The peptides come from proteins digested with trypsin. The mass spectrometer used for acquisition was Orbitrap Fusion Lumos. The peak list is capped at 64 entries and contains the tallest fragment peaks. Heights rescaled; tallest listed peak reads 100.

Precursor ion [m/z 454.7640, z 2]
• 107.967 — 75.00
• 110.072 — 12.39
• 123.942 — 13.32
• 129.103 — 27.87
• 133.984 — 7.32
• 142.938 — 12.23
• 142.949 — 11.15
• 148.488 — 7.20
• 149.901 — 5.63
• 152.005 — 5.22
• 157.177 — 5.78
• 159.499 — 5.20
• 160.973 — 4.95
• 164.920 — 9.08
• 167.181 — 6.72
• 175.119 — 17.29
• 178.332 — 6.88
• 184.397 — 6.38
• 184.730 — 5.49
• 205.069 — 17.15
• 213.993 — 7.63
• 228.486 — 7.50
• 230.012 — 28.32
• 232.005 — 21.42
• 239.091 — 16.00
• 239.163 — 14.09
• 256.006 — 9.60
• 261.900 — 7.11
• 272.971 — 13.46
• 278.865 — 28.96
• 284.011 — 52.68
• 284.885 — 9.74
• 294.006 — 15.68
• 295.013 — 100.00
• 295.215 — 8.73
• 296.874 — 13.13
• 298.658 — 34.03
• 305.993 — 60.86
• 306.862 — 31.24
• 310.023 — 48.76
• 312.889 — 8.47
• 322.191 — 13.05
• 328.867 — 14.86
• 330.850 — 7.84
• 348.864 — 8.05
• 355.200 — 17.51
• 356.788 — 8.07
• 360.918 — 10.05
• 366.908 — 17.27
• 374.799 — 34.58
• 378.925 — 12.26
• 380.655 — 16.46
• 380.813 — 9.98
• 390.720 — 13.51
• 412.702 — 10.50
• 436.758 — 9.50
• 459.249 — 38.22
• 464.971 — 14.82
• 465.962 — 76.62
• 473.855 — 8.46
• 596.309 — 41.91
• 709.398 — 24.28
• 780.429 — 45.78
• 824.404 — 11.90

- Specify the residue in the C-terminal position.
  Arginine (R)

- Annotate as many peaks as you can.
  175.119,y1+
322.191,y2+
459.249,y3+
596.309,y4+
298.658,y4++
709.398,y5+
355.200,y5++
780.429,y6+
390.720,y6++
295.215,b3-H2O+
110.072,immonium H

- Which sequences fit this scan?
  KALHHFR
Assignment confidence: almost certain, 99%

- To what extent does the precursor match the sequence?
  From the calculated m/z, 454.7643, an error of -0.7 ppm follows.

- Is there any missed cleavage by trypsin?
  1, on the C-terminal side of K1.

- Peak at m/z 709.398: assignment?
  m/z 709.398 is identified as y5+, representing the last 5 residues (LHHFR), charge 1+.